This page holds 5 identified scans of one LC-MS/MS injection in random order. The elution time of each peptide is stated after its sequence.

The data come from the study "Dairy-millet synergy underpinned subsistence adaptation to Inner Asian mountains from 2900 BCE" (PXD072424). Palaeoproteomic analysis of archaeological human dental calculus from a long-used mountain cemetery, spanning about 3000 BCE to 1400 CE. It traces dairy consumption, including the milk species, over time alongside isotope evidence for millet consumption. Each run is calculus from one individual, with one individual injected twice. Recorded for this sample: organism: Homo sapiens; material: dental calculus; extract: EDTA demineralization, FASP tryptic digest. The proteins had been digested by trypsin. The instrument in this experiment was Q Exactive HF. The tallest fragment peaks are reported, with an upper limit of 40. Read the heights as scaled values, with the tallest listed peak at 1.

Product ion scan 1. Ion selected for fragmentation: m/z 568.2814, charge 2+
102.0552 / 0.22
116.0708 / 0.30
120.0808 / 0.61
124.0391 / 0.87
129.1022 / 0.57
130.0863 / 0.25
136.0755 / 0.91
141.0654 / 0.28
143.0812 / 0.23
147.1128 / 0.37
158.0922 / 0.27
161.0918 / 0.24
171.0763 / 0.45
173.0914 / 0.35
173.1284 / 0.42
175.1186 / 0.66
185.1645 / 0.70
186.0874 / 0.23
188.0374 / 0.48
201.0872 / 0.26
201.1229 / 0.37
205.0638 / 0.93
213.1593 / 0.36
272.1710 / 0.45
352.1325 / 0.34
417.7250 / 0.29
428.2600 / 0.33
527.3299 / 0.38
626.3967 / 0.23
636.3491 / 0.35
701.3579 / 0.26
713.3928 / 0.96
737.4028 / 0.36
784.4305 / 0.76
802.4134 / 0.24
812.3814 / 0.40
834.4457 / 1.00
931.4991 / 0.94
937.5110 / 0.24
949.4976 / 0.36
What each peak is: 175.1186 = y1 | 272.1710 = y2 | 428.2600 = y4 | 527.3299 = y5 | 713.3928 = y7 | 784.4305 = y8 | 931.4991 = y9 | 205.0638 = b2 | 352.1325 = b3 | 158.0922 = y1-17 | 141.0654 = b2-64 | 102.0552 = Imm-E | 120.0808 = Imm-F
Matches: {"GM[Oxidation]FAGEVGVPR": "confident"}
RT: 31.6 min

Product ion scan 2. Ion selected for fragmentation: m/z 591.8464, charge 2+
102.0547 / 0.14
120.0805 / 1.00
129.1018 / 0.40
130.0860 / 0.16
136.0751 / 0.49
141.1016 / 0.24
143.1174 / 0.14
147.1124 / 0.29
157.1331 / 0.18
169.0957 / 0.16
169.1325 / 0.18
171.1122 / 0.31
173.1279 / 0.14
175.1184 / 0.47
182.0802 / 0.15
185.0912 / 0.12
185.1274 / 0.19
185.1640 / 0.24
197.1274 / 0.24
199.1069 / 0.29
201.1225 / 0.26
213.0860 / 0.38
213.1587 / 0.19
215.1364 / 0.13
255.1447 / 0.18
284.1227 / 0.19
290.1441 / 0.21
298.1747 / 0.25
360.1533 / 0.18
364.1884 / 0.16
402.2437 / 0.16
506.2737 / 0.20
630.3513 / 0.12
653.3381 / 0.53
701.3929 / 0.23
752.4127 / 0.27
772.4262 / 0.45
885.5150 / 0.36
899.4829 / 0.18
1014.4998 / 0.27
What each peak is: 175.1184 = y1 | 402.2437 = y4 | 630.3513 = y6 | 701.3929 = y7 | 772.4262 = y8 | 885.5150 = y9 | 199.1069 = b2 | 298.1747 = b3 | 171.1122 = a2
Matches: {"TPVLAALDGLGR": "confident"}
Probable co-eluting peptide: APDFVFYAPR, charge 2, m/z 591.80; its peaks: 169.0957 = b2 | 284.1227 = b3 | 506.2737 = y4 | 653.3381 = y5 | 1014.4998 = y8
RT: 46.4 min

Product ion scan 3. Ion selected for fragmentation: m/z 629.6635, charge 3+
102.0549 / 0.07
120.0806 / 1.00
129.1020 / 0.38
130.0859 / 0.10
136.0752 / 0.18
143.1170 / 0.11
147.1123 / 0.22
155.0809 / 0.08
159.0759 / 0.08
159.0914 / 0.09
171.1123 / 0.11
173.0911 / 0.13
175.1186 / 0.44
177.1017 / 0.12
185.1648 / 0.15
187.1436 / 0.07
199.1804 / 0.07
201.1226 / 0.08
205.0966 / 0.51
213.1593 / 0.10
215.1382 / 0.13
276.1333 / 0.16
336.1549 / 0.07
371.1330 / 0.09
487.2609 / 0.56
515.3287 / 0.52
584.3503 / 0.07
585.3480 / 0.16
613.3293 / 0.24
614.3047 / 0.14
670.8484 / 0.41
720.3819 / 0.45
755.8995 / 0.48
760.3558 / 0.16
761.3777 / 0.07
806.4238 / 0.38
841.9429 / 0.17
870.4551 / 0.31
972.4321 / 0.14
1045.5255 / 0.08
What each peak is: 175.1186 = y1 | 487.2609 = y5 | 760.3558 = y8 | 972.4321 = y10 | 614.3047 = y12(2+) | 670.8484 = y13(2+) | 720.3819 = y14(2+) | 755.8995 = y15(2+) | 806.4238 = y16(2+) | 841.9429 = y17(2+) | 870.4551 = y18(2+) | 205.0966 = b2 | 276.1333 = b3 | 177.1017 = a2 | 143.1170 = int AV-28 | 155.0809 = int GP | 159.0759 = int GT | 171.1123 = int AV | 173.0911 = int AT | 185.1648 = int VL-28 | 213.1593 = int VL | 120.0806 = Imm-F
Matches: {"FGATAVLVRPDGTDGPSAR": "confident"}
RT: 33.7 min

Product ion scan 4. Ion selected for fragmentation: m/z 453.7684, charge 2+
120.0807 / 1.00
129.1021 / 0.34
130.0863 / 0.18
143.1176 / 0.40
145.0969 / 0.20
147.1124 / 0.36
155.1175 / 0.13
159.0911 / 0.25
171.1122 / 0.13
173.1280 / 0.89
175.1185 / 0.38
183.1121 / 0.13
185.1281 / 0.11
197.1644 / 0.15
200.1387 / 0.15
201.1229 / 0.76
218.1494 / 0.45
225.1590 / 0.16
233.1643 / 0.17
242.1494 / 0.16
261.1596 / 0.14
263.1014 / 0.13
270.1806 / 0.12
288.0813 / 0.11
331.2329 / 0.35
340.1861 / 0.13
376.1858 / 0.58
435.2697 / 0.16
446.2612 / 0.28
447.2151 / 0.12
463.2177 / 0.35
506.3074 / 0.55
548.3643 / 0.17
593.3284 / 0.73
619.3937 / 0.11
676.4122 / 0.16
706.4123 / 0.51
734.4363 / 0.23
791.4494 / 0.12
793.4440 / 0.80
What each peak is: 147.1124 = y1 | 218.1494 = y2 | 331.2329 = y3 | 446.2612 = y4 | 593.3284 = y5 | 706.4123 = y6 | 793.4440 = y7 | 201.1229 = b2 | 129.1021 = y1-18 | 130.0863 = y1-17 | 200.1387 = y2-18 | 183.1121 = b2-18 | 173.1280 = a2 | 185.1281 = int IA | 233.1643 = int LF-28 | 261.1596 = int LF | 263.1014 = int FD | 376.1858 = int LFD | 463.2177 = int SLFD | 120.0807 = Imm-F
Matches: {"LSLFDIAK": "confident"}
RT: 50.4 min

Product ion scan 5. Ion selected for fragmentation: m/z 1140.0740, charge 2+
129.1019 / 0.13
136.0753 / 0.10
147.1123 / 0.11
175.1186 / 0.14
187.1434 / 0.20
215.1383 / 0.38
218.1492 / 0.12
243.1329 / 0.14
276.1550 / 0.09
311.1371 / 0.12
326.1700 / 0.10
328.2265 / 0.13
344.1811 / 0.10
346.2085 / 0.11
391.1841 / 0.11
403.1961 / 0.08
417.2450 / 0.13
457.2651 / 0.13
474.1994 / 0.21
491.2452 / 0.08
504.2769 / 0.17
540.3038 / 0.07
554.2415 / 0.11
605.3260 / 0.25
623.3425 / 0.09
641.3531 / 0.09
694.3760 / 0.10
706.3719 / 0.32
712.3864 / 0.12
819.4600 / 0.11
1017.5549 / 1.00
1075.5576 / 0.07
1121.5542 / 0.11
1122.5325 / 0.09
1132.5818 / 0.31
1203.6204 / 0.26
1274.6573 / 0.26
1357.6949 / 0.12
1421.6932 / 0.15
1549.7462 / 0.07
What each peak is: 147.1123 = y1 | 218.1492 = y2 | 346.2085 = y3 | 417.2450 = y4 | 504.2769 = y5 | 605.3260 = y6 | 706.3719 = y7 | 819.4600 = y8 | 1017.5549 = y10 | 1132.5818 = y11 | 1203.6204 = y12 | 1274.6573 = y13 | 1421.6932 = y14 | 1549.7462 = y15 | 215.1383 = b2 | 328.2265 = b3 | 457.2651 = b4 | 129.1019 = y1-18 | 1357.6949 = y14-64 | 540.3038 = b5-18 | 641.3531 = b6-18 | 712.3864 = b7-18 | 187.1434 = a2 | 243.1329 = int LE | 326.1700 = int LET-18 | 344.1811 = int LET
Matches: {"TLLETTAQM[Oxidation]AADPTLTTSAQAK": "confident"}
RT: 39.4 min